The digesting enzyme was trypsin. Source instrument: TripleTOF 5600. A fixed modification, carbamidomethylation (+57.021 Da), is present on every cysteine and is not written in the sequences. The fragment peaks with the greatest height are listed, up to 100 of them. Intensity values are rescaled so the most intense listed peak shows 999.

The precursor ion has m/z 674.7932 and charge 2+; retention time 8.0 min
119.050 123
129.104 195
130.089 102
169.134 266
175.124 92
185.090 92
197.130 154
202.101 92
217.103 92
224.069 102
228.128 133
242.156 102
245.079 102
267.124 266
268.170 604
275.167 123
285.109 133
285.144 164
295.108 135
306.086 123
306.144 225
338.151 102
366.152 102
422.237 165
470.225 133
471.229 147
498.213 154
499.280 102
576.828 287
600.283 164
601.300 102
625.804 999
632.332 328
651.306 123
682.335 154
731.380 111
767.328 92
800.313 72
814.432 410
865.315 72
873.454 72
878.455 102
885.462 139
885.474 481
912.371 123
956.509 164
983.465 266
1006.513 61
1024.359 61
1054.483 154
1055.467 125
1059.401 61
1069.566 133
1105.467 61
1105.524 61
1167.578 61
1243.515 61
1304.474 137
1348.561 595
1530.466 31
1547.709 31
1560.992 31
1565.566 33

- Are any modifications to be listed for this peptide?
  Yes, the peptide carries phosphorylation on T1 and phosphorylation on T5.

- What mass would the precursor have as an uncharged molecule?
  Take the m/z, subtract 1.00728, multiply what remains by 2, and you get 1347.572 Da.

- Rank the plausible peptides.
  T(ph)IAAT(ph)VDEIQK
Est. probability: 0.99

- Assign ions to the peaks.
  129.104: y1-H2O
130.089: y1-NH3
197.130: b2-H3PO4
268.170: b3-H3PO4
275.167: y2
295.108: b2
338.151: a3
499.280: y4-H2O
625.804: precursor-H3PO4(2+)
632.332: y5
731.380: y6
814.432: y7-H3PO4
885.462: y8-H3PO4
956.509: y9-H3PO4
1054.483: y9
1167.578: y10

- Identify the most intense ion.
  The peak at m/z 625.804 is precursor-H3PO4(2+): the whole peptide after loss of phosphoric acid.